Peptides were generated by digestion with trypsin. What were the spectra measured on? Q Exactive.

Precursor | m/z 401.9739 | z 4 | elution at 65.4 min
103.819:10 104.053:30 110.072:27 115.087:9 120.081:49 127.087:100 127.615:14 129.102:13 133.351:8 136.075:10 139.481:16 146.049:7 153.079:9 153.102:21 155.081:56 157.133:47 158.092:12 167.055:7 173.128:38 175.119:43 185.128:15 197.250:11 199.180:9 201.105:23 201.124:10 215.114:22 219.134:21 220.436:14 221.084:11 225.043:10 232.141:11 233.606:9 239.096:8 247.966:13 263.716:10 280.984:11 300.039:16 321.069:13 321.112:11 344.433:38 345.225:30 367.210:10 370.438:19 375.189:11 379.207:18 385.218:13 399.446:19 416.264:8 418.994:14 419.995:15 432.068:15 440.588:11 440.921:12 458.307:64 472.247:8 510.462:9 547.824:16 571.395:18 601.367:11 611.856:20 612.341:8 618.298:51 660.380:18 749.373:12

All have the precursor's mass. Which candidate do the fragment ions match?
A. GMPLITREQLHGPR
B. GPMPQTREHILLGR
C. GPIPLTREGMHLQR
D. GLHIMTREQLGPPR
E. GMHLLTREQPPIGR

(B)
Matching b and y ions: 4 for A, 10 for B, 3 for C, 1 for D and 3 for E.

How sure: 0.99
Peak assignments:
y1 175.119
y2 232.141
y3 345.225
y4 458.307
y5 571.395
y9++ 547.824
y10++ 611.856
y11++ 660.380
y11+++ 440.588
b2 155.081
y1-NH3 158.092
y2-NH3 215.114
a2 127.087
PQTREH internal 749.373
M immonium 104.053
H immonium 110.072
y11+++ 13C 440.921